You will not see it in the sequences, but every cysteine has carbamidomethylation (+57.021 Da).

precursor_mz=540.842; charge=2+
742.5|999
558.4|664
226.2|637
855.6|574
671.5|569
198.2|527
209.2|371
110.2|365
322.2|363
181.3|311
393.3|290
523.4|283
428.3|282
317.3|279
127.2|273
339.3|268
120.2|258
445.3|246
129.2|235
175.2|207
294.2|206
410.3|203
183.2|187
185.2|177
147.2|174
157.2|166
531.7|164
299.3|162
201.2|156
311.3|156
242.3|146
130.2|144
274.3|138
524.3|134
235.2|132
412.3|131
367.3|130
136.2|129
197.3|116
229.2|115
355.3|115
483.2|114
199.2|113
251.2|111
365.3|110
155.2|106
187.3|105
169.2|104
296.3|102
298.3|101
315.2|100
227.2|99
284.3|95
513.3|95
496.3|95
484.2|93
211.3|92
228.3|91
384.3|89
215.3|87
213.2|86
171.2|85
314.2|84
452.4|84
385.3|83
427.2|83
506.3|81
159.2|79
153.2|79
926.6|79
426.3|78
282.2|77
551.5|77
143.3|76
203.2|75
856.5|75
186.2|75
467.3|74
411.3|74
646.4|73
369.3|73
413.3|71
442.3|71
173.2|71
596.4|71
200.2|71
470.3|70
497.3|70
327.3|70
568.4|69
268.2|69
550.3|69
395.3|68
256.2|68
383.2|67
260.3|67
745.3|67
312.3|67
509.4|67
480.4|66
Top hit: (+26)-QALAILQGLK
Match probability: 0.90
Alternative assignments: none
Intensity explained: 48% | Bond coverage: 9 of 9 | Observed mass: 1079.669 Da | Order not fixed by the main ion series: none
Peak labels: 147.2 is y1 | 260.3 is y2 | 317.3 is y3 | 445.3 is y4 | 558.4 is y5 | 671.5 is y6 | 742.5 is y7 | 855.6 is y8 | 926.6 is y9 | 155.2 is b1 | 226.2 is b2 | 339.3 is b3 | 410.3 is b4 | 523.4 is b5 | 242.3 is y2-H2O | 209.2 is b2-NH3 | 322.2 is b3-NH3 | 393.3 is b4-NH3 | 506.3 is b5-NH3 | 198.2 is a2 | 311.3 is a3 | 428.3 is y4-NH3 or y8²⁺ | 411.3 is b4 13C | 524.3 is b5 13C | 856.5 is y8 13C

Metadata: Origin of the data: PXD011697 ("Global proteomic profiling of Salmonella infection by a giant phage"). Sample conditions: organism: Salmonella enterica serovar Typhimurium; material: cells; medium: M9CA medium with glucose. Proteins were cut into peptides with trypsin. Data acquired on Orbitrap Fusion Lumos. Fragments were measured at unit resolution, so match them within 0.5 m/z.